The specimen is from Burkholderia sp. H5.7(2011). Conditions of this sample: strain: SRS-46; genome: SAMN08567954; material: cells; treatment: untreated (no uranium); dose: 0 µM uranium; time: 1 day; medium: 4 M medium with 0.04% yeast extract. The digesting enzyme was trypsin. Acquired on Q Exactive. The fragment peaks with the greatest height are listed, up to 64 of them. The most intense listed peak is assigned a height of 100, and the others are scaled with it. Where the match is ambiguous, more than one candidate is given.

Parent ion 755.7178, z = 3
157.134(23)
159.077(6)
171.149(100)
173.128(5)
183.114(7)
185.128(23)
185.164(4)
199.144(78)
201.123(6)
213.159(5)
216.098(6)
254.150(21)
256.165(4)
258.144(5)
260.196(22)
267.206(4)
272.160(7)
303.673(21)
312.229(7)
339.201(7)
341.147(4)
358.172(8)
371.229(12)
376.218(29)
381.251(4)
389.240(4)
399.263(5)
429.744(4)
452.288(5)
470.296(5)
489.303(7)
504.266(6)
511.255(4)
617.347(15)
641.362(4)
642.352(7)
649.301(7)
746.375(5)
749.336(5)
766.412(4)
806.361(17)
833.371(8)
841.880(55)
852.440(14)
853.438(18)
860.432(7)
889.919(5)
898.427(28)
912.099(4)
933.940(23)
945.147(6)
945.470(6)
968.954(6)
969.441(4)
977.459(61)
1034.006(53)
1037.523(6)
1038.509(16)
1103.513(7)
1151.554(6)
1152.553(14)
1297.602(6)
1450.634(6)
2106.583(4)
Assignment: VVLSAIANAEH[Carbamidomethyl]NEGADIDELK - fairly high
Modifications: carbamidomethylation on H11; Calculated mass: 2264.1285 Da; Share of listed intensity explained: 76%; Bond coverage: 14 of 20; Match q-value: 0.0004; Source protein: Large ribosomal subunit protein uL22 (rplV, A0A081V0Y1); Observed mass: 2264.132 Da; Order not shown by the fragments: A9-E10, N12-E13, G14-D16, L20-K21
Fragment matches:
- y2, 260.20
- y3, 389.24
- y4, 504.27
- y5, 617.35
- y8, 860.43
- y10, 1103.51
- y11, 1297.60
- y11^2+, 649.30
- y13^2+, 749.34
- y14^2+, 806.36
- y15^2+, 841.88
- y16^2+, 898.43
- y17^2+, 933.94
- y18^2+, 977.46
- y19^2+, 1034.01
- b2, 199.14
- b3, 312.23
- b4, 399.26
- b5, 470.30
- y3-18, 371.23
- y6-17^2+, 358.17
- y15-17^2+, 833.37
- y16-17^2+, 889.92
- y18-17^2+, 968.95
- b4-18, 381.25
- b5-18, 452.29
- a2, 171.15
- internal AI-28, 157.13
- internal SA, 159.08
- internal LS-28, 173.13
- internal LS-18, 183.11
- internal AI, 185.13
- internal VL-28, 185.16
- internal LS, 201.12
- internal VL, 213.16
- internal LSA-18, 254.15
- internal AIA, 256.17
- internal LSA, 272.16